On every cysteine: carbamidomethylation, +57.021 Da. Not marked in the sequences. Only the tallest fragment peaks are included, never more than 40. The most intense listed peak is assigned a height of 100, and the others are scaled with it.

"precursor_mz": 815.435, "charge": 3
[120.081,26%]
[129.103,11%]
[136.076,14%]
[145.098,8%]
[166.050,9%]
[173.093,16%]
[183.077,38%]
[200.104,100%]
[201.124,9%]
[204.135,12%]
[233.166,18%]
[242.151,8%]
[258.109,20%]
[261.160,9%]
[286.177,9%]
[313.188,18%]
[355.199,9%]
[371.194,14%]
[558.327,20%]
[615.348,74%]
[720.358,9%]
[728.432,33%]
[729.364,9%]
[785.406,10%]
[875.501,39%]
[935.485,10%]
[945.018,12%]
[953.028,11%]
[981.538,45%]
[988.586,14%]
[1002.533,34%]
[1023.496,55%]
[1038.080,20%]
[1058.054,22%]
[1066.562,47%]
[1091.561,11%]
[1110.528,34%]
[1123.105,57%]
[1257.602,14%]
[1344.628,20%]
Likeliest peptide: AQIQDENRPIGSFLFLGPTGVGK
Certainty: fairly high, 90%
Not ruled out: nothing close
Modified residues: none | Elemental formula: C110H174N30O33 | Theoretical neutral mass: 2443.2860 Da | Share of listed intensity explained: 68% | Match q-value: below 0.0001 | Neutral mass: 2443.283 Da
Peak labels: 120.081 -> Imm-F, 129.103 -> y1-H2O, 183.077 -> b2-NH3, 200.104 -> b2, 204.135 -> y2, 233.166 -> int(FL-CO), 242.151 -> int(QI), 261.160 -> int(FL), 286.177 -> y3-NH3, 313.188 -> b3, 355.199 -> int(PIGS), 558.327 -> y6, 615.348 -> y7, 720.358 -> b13-NH3^2+, 728.432 -> y8, 785.406 -> b14^2+, 875.501 -> y9, 935.485 -> b17-NH3^2+, 945.018 -> y18^2+, 988.586 -> y10, 1002.533 -> y19^2+, 1058.054 -> y20-NH3^2+, 1066.562 -> y20^2+, 1123.105 -> y21^2+

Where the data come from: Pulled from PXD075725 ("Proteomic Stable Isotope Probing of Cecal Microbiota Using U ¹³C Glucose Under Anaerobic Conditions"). The sample: organism: mouse cecal microbiota; treatment: 100% U-13C glucose labelling; medium: deoxygenated M9 medium with 0.3 g/L sodium thioglycolate; setting: anaerobic incubation. Digestion protease: trypsin. Acquired on Orbitrap Fusion Lumos with HCD.